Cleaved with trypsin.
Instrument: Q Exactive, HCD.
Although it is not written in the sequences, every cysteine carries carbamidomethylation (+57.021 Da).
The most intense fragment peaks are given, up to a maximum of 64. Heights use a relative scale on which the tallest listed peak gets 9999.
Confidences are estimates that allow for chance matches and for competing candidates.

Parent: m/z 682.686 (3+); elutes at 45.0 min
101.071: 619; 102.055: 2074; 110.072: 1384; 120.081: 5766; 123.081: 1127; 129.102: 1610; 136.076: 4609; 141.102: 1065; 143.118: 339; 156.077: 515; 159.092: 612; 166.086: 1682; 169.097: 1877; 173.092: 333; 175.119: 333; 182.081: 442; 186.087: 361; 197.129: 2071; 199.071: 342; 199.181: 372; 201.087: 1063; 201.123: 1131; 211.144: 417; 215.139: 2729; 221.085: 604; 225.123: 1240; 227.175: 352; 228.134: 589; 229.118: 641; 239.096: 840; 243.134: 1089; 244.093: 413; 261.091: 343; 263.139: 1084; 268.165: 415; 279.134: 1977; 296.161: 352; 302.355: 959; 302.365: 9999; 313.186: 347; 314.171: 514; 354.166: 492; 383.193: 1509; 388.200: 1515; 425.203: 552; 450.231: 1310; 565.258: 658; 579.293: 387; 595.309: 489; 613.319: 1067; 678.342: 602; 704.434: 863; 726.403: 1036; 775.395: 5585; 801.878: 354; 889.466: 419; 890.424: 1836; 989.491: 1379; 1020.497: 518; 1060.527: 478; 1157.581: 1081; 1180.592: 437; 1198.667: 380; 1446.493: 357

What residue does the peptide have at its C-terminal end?
Arginine, symbol R.

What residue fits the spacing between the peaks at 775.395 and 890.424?
The gap is 115.029, which matches aspartate (D), residue mass 115.027.

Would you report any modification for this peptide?
Yes, it bears deamidation on Q1.

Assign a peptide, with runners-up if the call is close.
Q[+0.9840]IAELGIYPAVDPLDSTSR, almost certain, 99%

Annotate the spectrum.
175.119 (y1) | 450.231 (y4) | 565.258 (y5) | 678.342 (y6) | 775.395 (y7) | 388.200 (y7++) | 890.424 (y8) | 989.491 (y9) | 1060.527 (y10) | 1157.581 (y11) | 579.293 (y11++) | 243.134 (b2) | 314.171 (b3) | 613.319 (b6) | 726.403 (b7) | 889.466 (b8) | 225.123 (b2-H2O) | 296.161 (b3-H2O) | 425.203 (b4-H2O) | 595.309 (b6-H2O) | 102.055 (a1) | 215.139 (a2) | 141.102 (PA-CO internal) | 169.097 (PA internal) | 173.092 (AE-CO internal) | 201.087 (AE internal) | 201.123 (LD-CO internal) | 211.144 (PL internal) | 229.118 (LD internal) | 268.165 (PAV internal) | 383.193 (PAVD internal) | 136.076 (imm(Y))

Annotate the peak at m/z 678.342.
Ion: y6. m/z: 678.342. Corresponds to the last 6 residues (LDSTSR), charge 1+.

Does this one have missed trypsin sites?
None were missed.

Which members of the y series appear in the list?
y1, y4, y5, y6, y7, y8, y9, y10 and y11.

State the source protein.
ATP synthase subunit beta (atpD, Q5ZRA1), residues 323 to 341.